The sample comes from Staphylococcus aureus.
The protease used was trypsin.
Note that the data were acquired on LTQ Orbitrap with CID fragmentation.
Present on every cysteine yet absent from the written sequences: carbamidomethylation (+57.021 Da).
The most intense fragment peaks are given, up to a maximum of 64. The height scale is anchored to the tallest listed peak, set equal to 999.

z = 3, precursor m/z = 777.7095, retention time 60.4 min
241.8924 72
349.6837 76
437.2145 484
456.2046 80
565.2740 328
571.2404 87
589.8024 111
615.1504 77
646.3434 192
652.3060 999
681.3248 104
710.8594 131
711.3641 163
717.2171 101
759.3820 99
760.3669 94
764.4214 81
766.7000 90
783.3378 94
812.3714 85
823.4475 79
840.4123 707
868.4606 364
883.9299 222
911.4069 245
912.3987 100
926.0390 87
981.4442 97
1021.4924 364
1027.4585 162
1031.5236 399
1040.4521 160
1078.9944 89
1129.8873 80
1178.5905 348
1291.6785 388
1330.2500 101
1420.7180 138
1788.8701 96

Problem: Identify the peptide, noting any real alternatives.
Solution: GPLLMQDIYFLEQMSQFDR [very high, 99%]

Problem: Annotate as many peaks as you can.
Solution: {"437.2145": "y3", "565.2740": "y4", "652.3060": "y5", "911.4069": "y7", "456.2046": "y7^2", "1040.4521": "y8", "868.4606": "b8", "1031.5236": "b9", "1178.5905": "b10", "1291.6785": "b11", "1420.7180": "b12"}

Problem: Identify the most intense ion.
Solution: The ion y5 accounts for m/z 652.3060: the last 5 residues (SQFDR), charge 1+.

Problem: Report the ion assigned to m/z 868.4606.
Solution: m/z 868.4606, ion b8, the first 8 residues (GPLLMQDI), charge 1+.

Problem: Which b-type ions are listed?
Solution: b8, b9, b10, b11 and b12.